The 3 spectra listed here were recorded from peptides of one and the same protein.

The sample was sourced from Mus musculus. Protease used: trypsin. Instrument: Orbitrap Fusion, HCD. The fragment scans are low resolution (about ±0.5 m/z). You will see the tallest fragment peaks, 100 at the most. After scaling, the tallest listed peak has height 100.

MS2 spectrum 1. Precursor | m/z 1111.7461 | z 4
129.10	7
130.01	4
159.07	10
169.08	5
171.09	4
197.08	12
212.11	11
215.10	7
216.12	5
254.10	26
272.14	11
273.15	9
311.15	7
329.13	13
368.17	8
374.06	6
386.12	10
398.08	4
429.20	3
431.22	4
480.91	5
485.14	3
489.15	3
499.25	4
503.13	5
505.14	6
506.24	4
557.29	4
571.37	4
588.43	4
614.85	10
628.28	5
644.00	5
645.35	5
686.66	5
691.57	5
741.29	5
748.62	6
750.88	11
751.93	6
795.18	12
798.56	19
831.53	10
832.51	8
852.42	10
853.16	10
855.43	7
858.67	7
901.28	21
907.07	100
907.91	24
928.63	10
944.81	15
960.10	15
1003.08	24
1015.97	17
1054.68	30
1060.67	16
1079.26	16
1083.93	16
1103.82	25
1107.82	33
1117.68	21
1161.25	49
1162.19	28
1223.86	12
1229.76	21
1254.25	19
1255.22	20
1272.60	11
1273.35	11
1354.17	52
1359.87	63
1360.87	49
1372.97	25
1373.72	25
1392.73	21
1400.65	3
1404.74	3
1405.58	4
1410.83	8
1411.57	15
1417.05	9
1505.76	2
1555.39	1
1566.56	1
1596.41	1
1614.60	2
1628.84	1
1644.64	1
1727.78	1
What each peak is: 129.10 = y(1)-18; 159.07 = immonium W; 197.08 = b(2)-18; 215.10 = b(2); 254.10 = b(3)-18; 272.14 = b(3); 311.15 = b(4)-18; 329.13 = b(4); 368.17 = b(5)-18; 386.12 = b(5); 480.91 = y(8)(2+); 571.37 = y(5)-17; 588.43 = y(5); 645.35 = y(6); 741.29 = b(8)-18; 795.18 = y(13)(2+); 831.53 = y(7); 852.42 = y(14)(2+); 907.07 = y(23)(3+); 944.81 = y(24)(3+); 1003.08 = y(17)(2+); 1060.67 = y(18)(2+); 1117.68 = y(19)(2+); 1161.25 = y(20)(2+); 1254.25 = y(21)(2+); 1255.22 = b(23)-18(2+); 1272.60 = y(32)(3+); 1359.87 = y(23)(2+); 1372.97 = y(35)(3+); 1410.83 = y(37)(3+)
Candidates, best first:
1) (ac)-ATGGGPFEEVMHDQDLPNWSNDSVDDRLNNMEWGGQQKK	99%

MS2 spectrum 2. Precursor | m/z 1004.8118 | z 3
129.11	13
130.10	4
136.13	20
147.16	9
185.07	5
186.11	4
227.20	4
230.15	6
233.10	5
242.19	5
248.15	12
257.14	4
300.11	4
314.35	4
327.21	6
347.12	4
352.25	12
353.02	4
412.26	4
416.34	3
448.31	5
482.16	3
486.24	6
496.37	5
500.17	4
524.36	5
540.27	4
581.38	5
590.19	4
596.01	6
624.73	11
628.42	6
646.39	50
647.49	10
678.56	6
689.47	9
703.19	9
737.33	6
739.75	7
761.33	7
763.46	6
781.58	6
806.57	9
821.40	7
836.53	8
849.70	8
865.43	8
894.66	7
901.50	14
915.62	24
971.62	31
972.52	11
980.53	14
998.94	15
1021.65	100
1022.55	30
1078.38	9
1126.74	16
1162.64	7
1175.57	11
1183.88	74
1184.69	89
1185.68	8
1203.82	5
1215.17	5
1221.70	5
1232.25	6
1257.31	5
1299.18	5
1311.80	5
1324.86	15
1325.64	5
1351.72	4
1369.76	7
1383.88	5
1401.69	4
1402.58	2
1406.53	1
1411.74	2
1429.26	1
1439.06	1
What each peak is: 129.11 = a(1) or y(1)-18; 147.16 = y(1); 230.15 = y(2)-18; 248.15 = y(2); 347.12 = y(3); 352.25 = b(5)(2+); 448.31 = y(4); 581.38 = b(9)(2+); 628.42 = y(6)-18; 646.39 = y(6); 647.49 = y(6)+i; 689.47 = b(11)(2+); 761.33 = y(7); 806.57 = b(13)(2+); 915.62 = b(15)(2+); 971.62 = y(9); 972.52 = y(9)+i; 998.94 = precursor-18(3+); 1021.65 = b(17)(2+); 1126.74 = b(19)(2+); 1183.88 = b(20)(2+) or y(11); 1324.86 = b(23)-18(2+); 1401.69 = y(13); 1402.58 = y(13)+i
Candidates, best first:
1) RRQFDEESLESFSSMPDPIDPTTVTK	99%

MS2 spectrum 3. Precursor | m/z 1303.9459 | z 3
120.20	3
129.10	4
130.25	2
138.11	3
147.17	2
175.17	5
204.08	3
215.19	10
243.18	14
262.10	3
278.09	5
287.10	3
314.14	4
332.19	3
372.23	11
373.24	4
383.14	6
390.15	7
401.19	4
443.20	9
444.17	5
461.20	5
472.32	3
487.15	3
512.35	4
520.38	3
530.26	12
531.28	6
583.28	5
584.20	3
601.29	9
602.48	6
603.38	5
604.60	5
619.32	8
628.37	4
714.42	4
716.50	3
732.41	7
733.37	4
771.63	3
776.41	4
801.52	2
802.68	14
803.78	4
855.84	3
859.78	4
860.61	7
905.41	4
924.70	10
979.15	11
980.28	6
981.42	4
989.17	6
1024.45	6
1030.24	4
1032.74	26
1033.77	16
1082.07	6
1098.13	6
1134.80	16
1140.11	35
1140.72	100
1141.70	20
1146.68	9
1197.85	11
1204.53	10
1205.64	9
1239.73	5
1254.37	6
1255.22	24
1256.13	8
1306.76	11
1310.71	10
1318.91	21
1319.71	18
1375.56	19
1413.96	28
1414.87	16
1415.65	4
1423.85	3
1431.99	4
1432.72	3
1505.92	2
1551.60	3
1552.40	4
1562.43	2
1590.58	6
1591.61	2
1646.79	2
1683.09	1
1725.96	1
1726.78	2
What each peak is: 120.20 = immonium F; 175.17 = y(1); 215.19 = a(2); 243.18 = b(2); 262.10 = y(2); 372.23 = b(3)-18; 390.15 = b(3); 443.20 = b(4)-18; 461.20 = b(4); 530.26 = b(5)-18; 601.29 = b(6)-18; 619.32 = b(6); 714.42 = b(7)-18; 732.41 = b(7); 733.37 = b(7)+i; 776.41 = y(7); 802.68 = y(15)(2+); 905.41 = y(8); 924.70 = y(17)(2+); 989.17 = y(18)(2+); 1032.74 = y(19)(2+); 1082.07 = y(20)(2+); 1197.85 = y(22)(2+); 1204.53 = y(11); 1205.64 = y(11)+i; 1318.91 = y(24)(2+); 1375.56 = y(25)(2+)
Candidates, best first:
1) ELFASALSNDLLQNCQVSEEDGRGEPAMESSQIVSR	99%

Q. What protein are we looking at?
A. Pericentriolar material 1 protein (Pcm1, Q9R0L6).